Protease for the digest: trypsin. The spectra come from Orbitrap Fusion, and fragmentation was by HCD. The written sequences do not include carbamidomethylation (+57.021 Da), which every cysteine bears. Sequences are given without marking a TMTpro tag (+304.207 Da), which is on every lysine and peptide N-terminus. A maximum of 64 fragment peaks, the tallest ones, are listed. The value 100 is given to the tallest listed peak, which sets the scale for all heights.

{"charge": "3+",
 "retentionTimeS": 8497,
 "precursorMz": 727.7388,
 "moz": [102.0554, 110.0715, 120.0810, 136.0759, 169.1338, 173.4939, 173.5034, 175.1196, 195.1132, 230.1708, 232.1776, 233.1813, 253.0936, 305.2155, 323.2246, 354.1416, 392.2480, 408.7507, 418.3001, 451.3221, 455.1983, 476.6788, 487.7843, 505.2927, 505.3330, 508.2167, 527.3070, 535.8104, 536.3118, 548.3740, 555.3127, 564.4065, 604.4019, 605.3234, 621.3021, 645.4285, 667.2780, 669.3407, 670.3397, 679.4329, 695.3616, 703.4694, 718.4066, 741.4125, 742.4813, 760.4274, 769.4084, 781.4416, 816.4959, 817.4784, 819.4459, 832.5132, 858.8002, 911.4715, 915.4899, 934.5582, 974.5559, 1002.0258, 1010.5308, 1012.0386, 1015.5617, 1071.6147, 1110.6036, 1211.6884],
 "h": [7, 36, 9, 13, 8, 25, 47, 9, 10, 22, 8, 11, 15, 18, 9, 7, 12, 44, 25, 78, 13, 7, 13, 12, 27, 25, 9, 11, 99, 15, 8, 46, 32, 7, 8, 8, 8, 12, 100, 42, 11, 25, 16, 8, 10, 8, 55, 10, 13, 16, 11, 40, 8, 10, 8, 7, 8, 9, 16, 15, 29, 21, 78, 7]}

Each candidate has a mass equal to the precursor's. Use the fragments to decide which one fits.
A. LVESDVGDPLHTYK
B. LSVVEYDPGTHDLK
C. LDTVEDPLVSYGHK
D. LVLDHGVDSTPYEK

B. In terms of matched b and y ions, the counts are 2 for A, 15 for B, 2 for C and 2 for D.

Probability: 99%
Assignments: [(451.32, "y1 +K"), (564.41, "y2 +L"), (679.43, "y3 +D"), (816.50, "y4 +H"), (408.75, "y4++"), (974.56, "y6 +GT"), (487.78, "y6++"), (1071.61, "y7 +P"), (536.31, "y7++"), (418.30, "b1 +L"), (505.33, "b2 +S"), (604.40, "b3 +V"), (703.47, "b4 +V"), (832.51, "b5 +E"), (1110.60, "b7 +YD"), (527.31, "y7-H2O++"), (253.09, "HD internal"), (354.14, "THD internal"), (508.22, "PGTHD internal"), (621.30, "PGTHDL internal"), (102.06, "immonium E"), (110.07, "immonium H"), (136.08, "immonium Y"), (305.22, "intact tag")]